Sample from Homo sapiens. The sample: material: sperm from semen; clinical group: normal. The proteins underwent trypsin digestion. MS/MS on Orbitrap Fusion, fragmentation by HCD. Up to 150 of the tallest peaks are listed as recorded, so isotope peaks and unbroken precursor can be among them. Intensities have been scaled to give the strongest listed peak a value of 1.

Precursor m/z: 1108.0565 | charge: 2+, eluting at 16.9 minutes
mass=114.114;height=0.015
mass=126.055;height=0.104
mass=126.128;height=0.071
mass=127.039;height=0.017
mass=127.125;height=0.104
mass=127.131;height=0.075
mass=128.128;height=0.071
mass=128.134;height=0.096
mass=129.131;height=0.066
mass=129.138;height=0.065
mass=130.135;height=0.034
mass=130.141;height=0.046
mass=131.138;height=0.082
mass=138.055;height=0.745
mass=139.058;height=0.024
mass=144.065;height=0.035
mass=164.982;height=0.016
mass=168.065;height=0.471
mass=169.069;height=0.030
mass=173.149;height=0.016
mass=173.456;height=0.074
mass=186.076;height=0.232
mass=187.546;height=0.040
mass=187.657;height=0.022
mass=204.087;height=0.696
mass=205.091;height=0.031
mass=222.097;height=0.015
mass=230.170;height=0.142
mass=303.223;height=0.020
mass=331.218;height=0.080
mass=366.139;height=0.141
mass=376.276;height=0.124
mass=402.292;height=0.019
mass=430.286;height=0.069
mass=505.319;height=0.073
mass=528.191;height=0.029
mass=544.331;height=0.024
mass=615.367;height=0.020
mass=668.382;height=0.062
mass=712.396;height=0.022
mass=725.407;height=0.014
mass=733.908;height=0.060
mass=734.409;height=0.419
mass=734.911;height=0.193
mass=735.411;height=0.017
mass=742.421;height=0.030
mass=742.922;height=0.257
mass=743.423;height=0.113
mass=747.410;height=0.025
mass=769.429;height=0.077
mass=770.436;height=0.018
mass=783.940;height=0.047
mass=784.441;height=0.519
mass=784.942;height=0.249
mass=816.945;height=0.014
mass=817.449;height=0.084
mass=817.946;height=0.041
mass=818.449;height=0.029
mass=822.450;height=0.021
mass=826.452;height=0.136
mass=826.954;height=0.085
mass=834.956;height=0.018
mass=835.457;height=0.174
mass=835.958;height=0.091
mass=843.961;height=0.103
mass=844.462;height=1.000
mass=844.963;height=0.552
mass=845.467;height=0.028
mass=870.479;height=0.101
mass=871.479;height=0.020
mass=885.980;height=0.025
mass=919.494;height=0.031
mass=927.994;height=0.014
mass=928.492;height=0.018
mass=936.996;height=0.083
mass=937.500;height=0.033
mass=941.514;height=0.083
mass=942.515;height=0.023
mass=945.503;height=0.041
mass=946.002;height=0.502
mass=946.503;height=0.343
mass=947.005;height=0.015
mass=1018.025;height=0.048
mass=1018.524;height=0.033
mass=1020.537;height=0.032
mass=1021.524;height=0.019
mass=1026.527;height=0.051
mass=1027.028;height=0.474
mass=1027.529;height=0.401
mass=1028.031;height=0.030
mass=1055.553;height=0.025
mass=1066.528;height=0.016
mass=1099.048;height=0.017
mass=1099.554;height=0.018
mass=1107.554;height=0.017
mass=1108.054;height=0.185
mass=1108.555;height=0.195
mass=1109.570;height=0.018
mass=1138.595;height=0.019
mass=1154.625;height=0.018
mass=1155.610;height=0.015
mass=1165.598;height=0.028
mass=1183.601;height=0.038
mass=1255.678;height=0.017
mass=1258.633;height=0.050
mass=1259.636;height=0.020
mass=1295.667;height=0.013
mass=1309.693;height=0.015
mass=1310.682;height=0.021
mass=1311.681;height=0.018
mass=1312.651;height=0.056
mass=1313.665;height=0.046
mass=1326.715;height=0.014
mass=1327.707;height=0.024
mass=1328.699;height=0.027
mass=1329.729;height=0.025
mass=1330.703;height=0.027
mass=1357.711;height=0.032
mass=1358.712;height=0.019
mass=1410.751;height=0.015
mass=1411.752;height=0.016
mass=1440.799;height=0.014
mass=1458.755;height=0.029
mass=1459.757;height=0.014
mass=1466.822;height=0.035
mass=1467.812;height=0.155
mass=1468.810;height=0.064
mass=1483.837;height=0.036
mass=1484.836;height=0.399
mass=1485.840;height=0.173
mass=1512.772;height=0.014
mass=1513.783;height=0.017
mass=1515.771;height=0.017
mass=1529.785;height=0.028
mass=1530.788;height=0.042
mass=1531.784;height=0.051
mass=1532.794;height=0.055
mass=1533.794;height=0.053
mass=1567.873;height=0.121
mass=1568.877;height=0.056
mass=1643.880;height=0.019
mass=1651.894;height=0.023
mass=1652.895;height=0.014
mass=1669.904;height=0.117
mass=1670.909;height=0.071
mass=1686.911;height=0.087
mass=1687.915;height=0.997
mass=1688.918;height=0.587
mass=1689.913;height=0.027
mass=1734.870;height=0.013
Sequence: (tmt)-TVN(HexNAc2Hex2)ATTYEK(tmt), 90%
Modifications: a TMT 6/10/11-plex tag on the N-terminus, an N-glycan of composition HexNAc2Hex2 on N3 and a TMT 6/10/11-plex tag on K9 | Chemical formula: C88[13C]8H157N15[15N]2O41 | Precursor error: +2.4 ppm | Matched intensity: 68% | Bonds covered: 8 of 8 | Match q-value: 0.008 | From protein: Equatorin (EQTN, Q9NQ60) | Position in protein: 99-107 | Organism: Homo sapiens | Neutral mass: 2214.098 Da | Order not shown by the fragments: none
Explained peaks: 126.128 is reporter ion, 127.125 is reporter ion, 127.131 is reporter ion, 128.128 is reporter ion, 128.134 is reporter ion, 129.131 is reporter ion, 129.138 is reporter ion, 130.135 is reporter ion, 130.141 is reporter ion, 131.138 is reporter ion, 138.055 is ox HexNAc fragment, 139.058 is ox HexNAc fragment 13C, 144.065 is ox HexNAc fragment, 168.065 is ox HexNAc-2H2O, 169.069 is ox HexNAc-2H2O 13C, 186.076 is ox HexNAc-H2O, 204.087 is ox HexNAc, 205.091 is ox HexNAc 13C, 230.170 is intact tag, 303.223 is a1+, 331.218 is b1+, 366.139 is ox HexHexNAc, 376.276 is y1+, 402.292 is a2+, 430.286 is b2+, 505.319 is y2+, 528.191 is ox Hex2HexNAc, 544.331 is b3+, 615.367 is b4+, 668.382 is y3+, 742.922 is Y0++, 743.423 is Y0++ 13C, 769.429 is y4+, 770.436 is y4+ 13C, 844.462 is Y1++, 844.963 is Y1++ 13C, 845.467 is Y1++ 13C2, 870.479 is y5+, 871.479 is y5+ 13C, 941.514 is y6+, 942.515 is y6+ 13C, 946.002 is Y2++, 946.503 is Y2++ 13C, 947.005 is Y2++ 13C2, 1027.028 is Y3++, 1027.529 is Y3++ 13C, 1028.031 is Y3++ 13C2, 1055.553 is y7+, 1108.054 is precursor++, 1108.555 is precursor++ 13C, 1154.625 is y8+, 1484.836 is Y0+, 1485.840 is Y0+ 13C, 1687.915 is Y1+, 1688.918 is Y1+ 13C, 1689.913 is Y1+ 13C2